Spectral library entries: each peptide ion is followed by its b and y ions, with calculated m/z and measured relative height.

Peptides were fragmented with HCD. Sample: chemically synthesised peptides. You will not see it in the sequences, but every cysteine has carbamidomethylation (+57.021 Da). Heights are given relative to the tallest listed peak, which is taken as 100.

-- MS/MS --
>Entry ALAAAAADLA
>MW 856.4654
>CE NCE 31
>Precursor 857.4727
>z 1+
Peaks
(185.128 | 15) b2+;
(203.139 | 6) y2+;
(256.166 | 49) b3+;
(327.203 | 71) b4+;
(398.240 | 100) b5+;
(469.277 | 85) b6+;
(540.314 | 29) b7+;
(655.341 | 53) b8+;
(768.425 | 7) b9+

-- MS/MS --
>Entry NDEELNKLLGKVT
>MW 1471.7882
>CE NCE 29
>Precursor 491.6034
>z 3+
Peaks
(120.066 | 29) y1+;
(219.134 | 25) y2+;
(230.077 | 50) b2+;
(259.171 | 12) y5++;
(315.713 | 5) y6++;
(347.229 | 10) y3+;
(359.120 | 15) b3+;
(379.760 | 10) y7++;
(404.250 | 100) y4+;
(422.196 | 3) b7++;
(436.782 | 29) y8++;
(488.162 | 10) b4+;
(493.324 | 43) y9++;
(517.334 | 86) y5+;
(557.845 | 52) y10++;
(601.246 | 6) b5+;
(622.366 | 45) y11++;
(630.419 | 23) y6+;
(677.372 | 2) b12++;
(679.880 | 34) y12++;
(715.289 | 4) b6+;
(758.513 | 6) y7+;
(843.384 | 4) b7+;
(872.556 | 8) y8+;
(956.468 | 6) b8+;
(985.640 | 2) y9+

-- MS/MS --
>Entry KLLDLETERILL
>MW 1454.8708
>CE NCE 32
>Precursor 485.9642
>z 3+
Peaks
(132.102 | 47) y1+;
(242.186 | 8) b2+;
(245.186 | 13) y2+;
(355.270 | 13) b3+;
(372.734 | 3) y6++;
(470.297 | 53) b4+;
(514.371 | 17) y4+;
(549.811 | 95) b9++;
(583.381 | 54) b5+;
(606.353 | 41) b10++;
(643.414 | 34) y5+;
(662.895 | 15) b11++;
(712.424 | 13) b6+;
(744.461 | 100) y6+;
(813.472 | 1) b7+;
(873.504 | 10) y7+;
(942.514 | 6) b8+;
(1098.615 | 2) b9+;
(1211.699 | 2) b10+

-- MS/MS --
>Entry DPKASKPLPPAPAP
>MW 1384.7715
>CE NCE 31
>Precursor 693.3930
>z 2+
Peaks
(116.071 | 39) y1+;
(187.108 | 12) y2+;
(213.087 | 9) b2+;
(284.160 | 84) y3+;
(341.182 | 6) b3+;
(355.198 | 6) y4+;
(412.219 | 11) b4+;
(452.250 | 10) y5+;
(467.771 | 5) b9++;
(516.298 | 4) b10++;
(549.303 | 52) y6+;
(551.816 | 12) b11++;
(587.353 | 10) y12++;
(600.343 | 9) b12++;
(627.346 | 6) b6+;
(635.880 | 100) y13++;
(759.440 | 7) y8+;
(837.483 | 13) b8+;
(974.567 | 12) y10+;
(1045.604 | 23) y11+;
(1102.625 | 36) b11+;
(1173.699 | 6) y12+